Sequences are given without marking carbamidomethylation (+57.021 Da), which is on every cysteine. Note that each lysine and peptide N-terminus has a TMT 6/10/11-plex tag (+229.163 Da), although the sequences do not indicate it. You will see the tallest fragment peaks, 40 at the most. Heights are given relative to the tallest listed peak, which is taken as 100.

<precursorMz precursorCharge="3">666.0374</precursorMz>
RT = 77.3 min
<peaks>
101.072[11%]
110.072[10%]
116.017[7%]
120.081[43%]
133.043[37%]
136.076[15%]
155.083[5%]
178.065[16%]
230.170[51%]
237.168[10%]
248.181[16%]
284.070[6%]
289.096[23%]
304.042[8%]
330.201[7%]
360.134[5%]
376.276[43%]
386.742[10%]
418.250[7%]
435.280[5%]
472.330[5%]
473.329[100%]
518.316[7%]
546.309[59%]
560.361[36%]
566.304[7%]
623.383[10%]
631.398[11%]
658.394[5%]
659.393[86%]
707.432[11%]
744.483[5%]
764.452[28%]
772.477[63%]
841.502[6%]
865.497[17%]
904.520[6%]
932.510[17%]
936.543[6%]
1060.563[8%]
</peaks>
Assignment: TSQLLCQATGFSPK
Confidence in the match: 99%
Other candidates: none
Elemental formula: C82[13C]8H148N20[15N]2O26S
Monoisotopic mass: 1995.0865 Da
Intensity explained: 82%
Backbone bonds with an ion: 12 of 13
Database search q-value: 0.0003
Neutral mass: 1995.090 Da
Residues whose order the peaks leave open: T1-S2
Peak identities: Q immonium = 101.072, F immonium = 120.081, C(cam) immonium = 133.043, cleaved tag = 230.170, y2(2+) = 237.168, int(CQ) = 289.096, int(CQA) = 360.134, y1 = 376.276, b2 = 418.250, y2 = 473.329, a3 = 518.316, b3 = 546.309, y3 = 560.361, a4 = 631.398, b4 = 659.393, y4 = 707.432, a5 = 744.483, y5 = 764.452, b5 = 772.477, y6 = 865.497, b6 = 932.510, y7 = 936.543, b7 = 1060.563

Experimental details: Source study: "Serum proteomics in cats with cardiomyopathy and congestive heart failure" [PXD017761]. The origin of the sample is Felis catus. Recorded for this sample: material: serum. Digestion of the proteins employed trypsin. Instrument: Q Exactive.